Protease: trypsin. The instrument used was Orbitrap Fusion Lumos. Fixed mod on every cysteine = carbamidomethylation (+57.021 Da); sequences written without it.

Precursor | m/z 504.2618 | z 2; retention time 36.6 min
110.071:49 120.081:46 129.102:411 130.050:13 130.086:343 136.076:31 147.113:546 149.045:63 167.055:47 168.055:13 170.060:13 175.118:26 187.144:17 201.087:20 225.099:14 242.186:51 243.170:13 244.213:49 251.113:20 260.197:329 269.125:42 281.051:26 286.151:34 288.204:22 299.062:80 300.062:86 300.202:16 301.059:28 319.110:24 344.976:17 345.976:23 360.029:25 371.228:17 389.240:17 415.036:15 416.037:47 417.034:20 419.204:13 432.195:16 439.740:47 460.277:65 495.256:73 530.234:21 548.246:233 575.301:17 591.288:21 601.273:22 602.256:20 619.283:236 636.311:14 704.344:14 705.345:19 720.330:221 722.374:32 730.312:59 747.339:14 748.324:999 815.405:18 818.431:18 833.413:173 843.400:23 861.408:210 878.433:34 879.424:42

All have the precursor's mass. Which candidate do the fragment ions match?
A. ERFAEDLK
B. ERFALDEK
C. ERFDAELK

Candidate C, ERFDAELK. Matched b and y ions stand at 8 for A, 6 for B and 12 for C.

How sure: 99%
Explained peaks:
147.113	y_1
260.197	y_2
389.240	y_3
460.277	y_4
575.301	y_5
722.374	y_6
439.740	y_7²⁺
286.151	b_2
548.246	b_4
619.283	b_5
748.324	b_6
861.408	b_7
129.102	y_1-H2O
130.086	y_1-NH3
242.186	y_2-H2O
243.170	y_2-NH3
371.228	y_3-H2O
705.345	y_6-NH3
269.125	b_2-NH3
530.234	b_4-H2O
601.273	b_5-H2O
602.256	b_5-NH3
730.312	b_6-H2O
843.400	b_7-H2O
591.288	a_5
720.330	a_6
833.413	a_7
495.256	precursor-H2O²⁺
201.087	int AE
419.204	int RFD
120.081	imm(F)